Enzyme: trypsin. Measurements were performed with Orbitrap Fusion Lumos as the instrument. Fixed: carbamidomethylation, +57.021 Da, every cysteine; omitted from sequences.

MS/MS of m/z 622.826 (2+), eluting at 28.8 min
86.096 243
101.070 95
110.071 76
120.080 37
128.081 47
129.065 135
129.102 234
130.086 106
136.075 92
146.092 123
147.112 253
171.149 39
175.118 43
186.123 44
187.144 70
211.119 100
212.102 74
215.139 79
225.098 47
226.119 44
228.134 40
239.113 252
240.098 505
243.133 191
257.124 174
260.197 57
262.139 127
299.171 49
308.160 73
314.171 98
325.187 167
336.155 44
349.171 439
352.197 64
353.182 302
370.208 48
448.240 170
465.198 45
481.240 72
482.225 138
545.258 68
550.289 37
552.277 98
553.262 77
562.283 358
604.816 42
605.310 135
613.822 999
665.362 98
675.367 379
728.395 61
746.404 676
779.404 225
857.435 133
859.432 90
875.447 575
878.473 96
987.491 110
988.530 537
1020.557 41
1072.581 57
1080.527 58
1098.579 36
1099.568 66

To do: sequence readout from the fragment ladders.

The precursor m/z of 622.826 at charge 2+ translates to a neutral mass of 1243.637 Da.

y series, reading in from the C-terminus, initial value water plus a proton (19.018):
y1 147.112: +128.094 = K
y2 262.139: +115.027 = D
y3 349.171: +87.032 = S
y4 448.240: +99.069 = V
y5 562.283: +114.043 = N
y6 675.367: +113.084 = L/I
y7 746.404: +71.037 = A
y8 875.447: +129.043 = E
y9 988.530: +113.083 = L/I
Interval from the last y ion to the full peptide (MH+): 256.11 = maybe Q + Q

The b series is read from the N-terminus and starts from a proton (1.007):
b2 257.124: +256.117 = maybe Q + Q
b3 370.208: +113.084 = L/I

Reading, N- to C-terminus: (256.117 Da)LEALNVSDK (unresolved stretches are given as masses). L is written for L/I.

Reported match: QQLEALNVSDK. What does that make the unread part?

256.117: QQ, 256.117 by calculation
Whole peptide: calculated 1243.641 Da, measured 1243.637.

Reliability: 0.99
Peak assignments:
| m/z | ion |
|---|---|
| 147.112 | y1 |
| 262.139 | y2 |
| 349.171 | y3 |
| 448.240 | y4 |
| 562.283 | y5 |
| 675.367 | y6 |
| 746.404 | y7 |
| 875.447 | y8 |
| 988.530 | y9 |
| 257.124 | b2 |
| 370.208 | b3 |
| 129.102 | y1-H2O |
| 130.086 | y1-NH3 |
| 545.258 | y5-NH3 |
| 728.395 | y7-H2O |
| 857.435 | y8-H2O |
| 1098.579 | y10-H2O |
| 1099.568 | y10-NH3 |
| 550.289 | y10-NH3^2 |
| 239.113 | b2-H2O |
| 240.098 | b2-NH3 |
| 352.197 | b3-H2O |
| 353.182 | b3-NH3 |
| 481.240 | b4-H2O |
| 482.225 | b4-NH3 |
| 552.277 | b5-H2O |
| 553.262 | b5-NH3 |
| 665.362 | b6-H2O |
| 779.404 | b7-H2O |
| 878.473 | b8-H2O |
| 1080.527 | b10-H2O |
| 101.070 | a1 |
| 613.822 | precursor-H2O^2 |
| 215.139 | internal LE-CO |
| 228.134 | internal LN |
| 243.133 | internal LE |
| 299.171 | internal ALN |
| 314.171 | internal LEA |
| 86.096 | imm. L/I |